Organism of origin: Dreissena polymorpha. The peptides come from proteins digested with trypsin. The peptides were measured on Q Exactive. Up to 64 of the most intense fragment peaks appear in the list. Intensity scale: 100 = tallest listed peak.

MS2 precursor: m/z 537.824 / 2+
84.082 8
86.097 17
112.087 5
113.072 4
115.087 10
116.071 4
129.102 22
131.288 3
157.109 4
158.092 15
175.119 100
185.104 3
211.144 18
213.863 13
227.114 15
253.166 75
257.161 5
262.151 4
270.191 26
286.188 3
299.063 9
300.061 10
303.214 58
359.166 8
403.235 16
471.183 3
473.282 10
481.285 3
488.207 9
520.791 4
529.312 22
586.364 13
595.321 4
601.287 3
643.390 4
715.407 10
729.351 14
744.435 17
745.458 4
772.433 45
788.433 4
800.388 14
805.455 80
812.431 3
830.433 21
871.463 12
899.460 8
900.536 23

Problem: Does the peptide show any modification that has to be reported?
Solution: Modifications to report: none.

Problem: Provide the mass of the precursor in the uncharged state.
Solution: It is 1073.633 Da, since (m/z − 1.00728) × 2 gives that value.

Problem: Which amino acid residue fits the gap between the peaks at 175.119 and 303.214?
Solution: Spacing 128.095 -> lysine (K), residue mass 128.095.

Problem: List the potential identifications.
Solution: LRPLYEKR, probability 99%

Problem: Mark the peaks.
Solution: 84.082 imm(K-NH3) | 86.097 imm(L/I) | 112.087 imm(R-NH3) | 157.109 y1-H2O | 158.092 y1-NH3 | 175.119 y1 | 211.144 internal PL | 253.166 b2-NH3 | 270.191 b2 | 286.188 y2-NH3 | 303.214 y2 | 403.235 y6++ | 481.285 y7++ | 529.312 prec-NH3++ | 595.321 y4 | 643.390 b5 | 772.433 b6 | 788.433 y6-NH3 | 805.455 y6 | 900.536 b7

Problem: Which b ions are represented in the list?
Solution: b2, b5, b6 and b7.

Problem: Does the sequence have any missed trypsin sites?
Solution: The missed-cleavage count is 1, with no cut after K7.

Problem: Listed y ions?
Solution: y1, y2, y4, y6 and y7.